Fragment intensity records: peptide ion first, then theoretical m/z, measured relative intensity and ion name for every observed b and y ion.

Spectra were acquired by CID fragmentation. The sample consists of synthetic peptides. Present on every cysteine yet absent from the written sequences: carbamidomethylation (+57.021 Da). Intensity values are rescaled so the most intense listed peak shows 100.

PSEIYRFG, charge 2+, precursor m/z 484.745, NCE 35
185.092	30	b2
223.108	6	y2
314.135	35	b3
328.182	1	y5^2+
373.695	18	b6^2+
379.209	23	y3
392.703	24	y6^2+
427.219	30	b4
447.229	11	b7^2+
542.272	100	y4
590.282	5	b5
655.356	72	y5
746.383	8	b6
784.399	99	y6
871.431	73	y7

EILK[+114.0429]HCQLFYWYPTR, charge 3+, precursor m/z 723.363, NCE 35
243.134	5	b2
276.167	2	y2
299.682	1	b4^2+
356.218	13	b3
361.685	2	y5^2+
373.219	41	y3
443.216	9	y6^2+
448.226	8	b6^2+
512.256	7	b7^2+
516.751	5	y7^2+
536.283	84	y4
568.798	20	b8^2+
573.293	3	y8^2+
598.356	4	b4
637.322	3	y9^2+
642.332	67	b9^2+
717.337	2	y10^2+
735.415	3	b5
785.867	23	y11^2+
816.903	30	b11^2+
885.425	100	y6
895.445	4	b6
898.435	29	b12^2+
906.936	13	y12^2+
946.961	2	b13^2+
963.478	19	y13^2+
997.485	2	b14^2+
1020.020	2	y14^2+
1023.504	4	b7
1032.494	47	y7
1136.588	5	b8
1145.578	5	y8
1283.656	3	b9

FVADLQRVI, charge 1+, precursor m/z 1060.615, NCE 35
387.271	3	y3
433.208	2	b4
515.330	11	y4
546.292	3	b5
628.414	100	y5
674.351	4	b6
743.441	6	y6
814.478	3	y7
830.452	43	b7
913.547	2	y8
929.520	19	b8

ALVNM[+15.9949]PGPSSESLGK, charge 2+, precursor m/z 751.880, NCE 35
317.218	1	y3
398.240	2	b4
404.250	3	y4
533.293	2	y5
545.275	21	b5
553.263	4	y11^2+
610.285	16	y12^2+
620.325	3	y6
642.328	1	b6
659.819	22	y13^2+
699.349	3	b7
716.361	1	y14^2+
804.410	10	y8
861.431	4	y9
883.434	1	b9
958.484	100	y10
1099.509	2	b11
1105.519	8	y11
1186.541	1	b12
1219.562	8	y12
1299.625	4	b13
1318.631	1	y13
1356.646	1	b14

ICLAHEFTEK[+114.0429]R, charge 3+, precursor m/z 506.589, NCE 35
175.119	1	y1
273.653	2	y3^2+
274.122	12	b2
298.155	2	b5^2+
324.177	1	y4^2+
362.676	5	b6^2+
387.206	4	b3
397.711	1	y5^2+
417.257	7	y2
436.210	2	b7^2+
458.243	1	b4
462.233	4	y6^2+
486.734	2	b8^2+
530.762	11	y7^2+
546.299	5	y3
551.255	1	b9^2+
566.281	12	y8^2+
595.302	4	b5
622.823	100	y9^2+
647.347	8	y4
672.324	1	b10^2+
702.838	42	y10^2+
724.345	2	b6
794.416	5	y5
871.413	1	b7
923.458	2	y6

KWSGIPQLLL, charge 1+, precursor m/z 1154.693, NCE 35
572.319	37	b5
583.381	58	y5
669.372	3	b6
696.465	2	y6
753.487	2	y7
797.430	9	b7
840.519	4	y8
910.515	48	b8
1023.599	100	b9
1026.598	14	y9

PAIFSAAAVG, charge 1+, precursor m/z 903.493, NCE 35
429.250	4	b4
516.282	2	b5
587.319	3	b6
658.356	14	b7
729.393	48	b8
828.461	100	b9

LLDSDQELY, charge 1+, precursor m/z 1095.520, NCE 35
544.261	3	b5
552.266	2	y4
667.293	1	y5
672.320	7	b6
754.325	2	y6
801.362	53	b7
869.352	11	y7
914.447	100	b8